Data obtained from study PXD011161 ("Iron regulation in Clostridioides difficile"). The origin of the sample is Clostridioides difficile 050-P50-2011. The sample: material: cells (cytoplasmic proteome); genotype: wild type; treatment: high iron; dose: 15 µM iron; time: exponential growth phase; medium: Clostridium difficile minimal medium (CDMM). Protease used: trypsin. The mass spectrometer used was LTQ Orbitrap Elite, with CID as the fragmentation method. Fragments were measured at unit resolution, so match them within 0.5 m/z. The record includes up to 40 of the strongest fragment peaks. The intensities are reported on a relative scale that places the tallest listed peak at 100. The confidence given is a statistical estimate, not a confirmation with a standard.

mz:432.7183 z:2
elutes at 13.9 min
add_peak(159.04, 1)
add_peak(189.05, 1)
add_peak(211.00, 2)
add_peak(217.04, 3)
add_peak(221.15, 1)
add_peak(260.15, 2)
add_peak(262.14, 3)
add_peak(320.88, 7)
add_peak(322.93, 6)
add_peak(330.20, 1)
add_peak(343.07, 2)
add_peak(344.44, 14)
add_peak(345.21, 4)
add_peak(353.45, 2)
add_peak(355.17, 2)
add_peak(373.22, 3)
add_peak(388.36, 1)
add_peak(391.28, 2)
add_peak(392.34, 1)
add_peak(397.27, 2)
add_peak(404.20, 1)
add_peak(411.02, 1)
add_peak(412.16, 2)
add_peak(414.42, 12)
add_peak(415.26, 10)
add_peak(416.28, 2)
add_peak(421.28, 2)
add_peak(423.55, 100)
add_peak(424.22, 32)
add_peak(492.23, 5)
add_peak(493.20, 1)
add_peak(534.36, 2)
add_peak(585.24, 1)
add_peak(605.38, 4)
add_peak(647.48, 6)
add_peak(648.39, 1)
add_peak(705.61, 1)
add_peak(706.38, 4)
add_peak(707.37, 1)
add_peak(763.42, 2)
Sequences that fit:
- TGTLTQ[Deamidated]DK: 0.99
Monoisotopic mass: 863.4236 Da; Precursor error: -1.8 ppm; Order not shown by the fragments: T1-G2, T5-Q6, D7-K8
Annotation: 262.14 = y_2, 355.17 = b_4-H2O, 423.55 = precursor-H2O^2+, 492.23 = y_4, 493.20 = y_4 M+1, 605.38 = y_5, 706.38 = y_6, 707.37 = y_6 M+1